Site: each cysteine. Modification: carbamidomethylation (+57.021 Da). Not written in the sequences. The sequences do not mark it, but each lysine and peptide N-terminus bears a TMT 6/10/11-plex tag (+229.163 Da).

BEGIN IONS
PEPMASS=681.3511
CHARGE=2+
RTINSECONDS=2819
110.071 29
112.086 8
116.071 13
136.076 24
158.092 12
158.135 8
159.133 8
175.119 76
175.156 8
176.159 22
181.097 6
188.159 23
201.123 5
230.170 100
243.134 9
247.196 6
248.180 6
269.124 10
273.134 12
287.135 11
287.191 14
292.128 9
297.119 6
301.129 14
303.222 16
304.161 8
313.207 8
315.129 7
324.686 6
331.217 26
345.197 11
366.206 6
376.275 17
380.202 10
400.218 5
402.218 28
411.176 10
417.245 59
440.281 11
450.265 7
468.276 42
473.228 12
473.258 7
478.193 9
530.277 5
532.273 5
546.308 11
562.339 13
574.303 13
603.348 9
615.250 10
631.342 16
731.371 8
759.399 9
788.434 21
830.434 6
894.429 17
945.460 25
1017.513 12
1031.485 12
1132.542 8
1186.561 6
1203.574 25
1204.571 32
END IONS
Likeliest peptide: THYQADIER
How sure: firm
Lower-ranked matches: none
Mods: only the fixed ones
Elemental formula: C56[13C]4H93N16[15N]O19
Theoretical neutral mass: 1360.6938 Da
Intensity explained: 61%
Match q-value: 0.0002
Protein match: Fatty acid CoA ligase Acsl3 (ACSL3, O95573)
Location: 707-715
Organism: Homo sapiens
Order not fixed by the main ion series: none
Annotation: 110.07 (imm(H)), 112.09 (imm(R-NH3)), 136.08 (imm(Y)), 158.09 (y1-NH3), 175.12 (y1), 230.17 (whole tag), 243.13 (int IE), 273.13 (int HY-CO), 287.14 (y2-NH3), 292.13 (int YQ), 301.13 (int HY), 303.22 (a1), 304.16 (y2), 315.13 (int QAD), 331.22 (b1), 380.20 (b4²⁺), 400.22 (y3-NH3), 417.25 (y3), 440.28 (a2), 450.27 (b2-H2O), 468.28 (b2), 478.19 (int YQAD), 532.27 (y4), 603.35 (a3), 631.34 (b3), 731.37 (y6), 759.40 (b4), 830.43 (b5), 894.43 (y7), 945.46 (b6), 1031.49 (y8)
Apparently also in the isolation window: GDATPEGEK, charge 2, m/z 681.37; its peaks: 376.28 (y1), 402.22 (b2), 473.26 (b3), 562.34 (y3), 574.30 (b4), 788.43 (y5)

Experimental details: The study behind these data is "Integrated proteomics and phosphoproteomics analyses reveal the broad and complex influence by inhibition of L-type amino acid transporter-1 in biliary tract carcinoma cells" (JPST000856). The origin of the sample is Homo sapiens. The sample: strain: KKU-213; material: biliary tract cancer cells; extract: whole proteome. Proteolytic enzyme: trypsin. Data acquired on Q Exactive.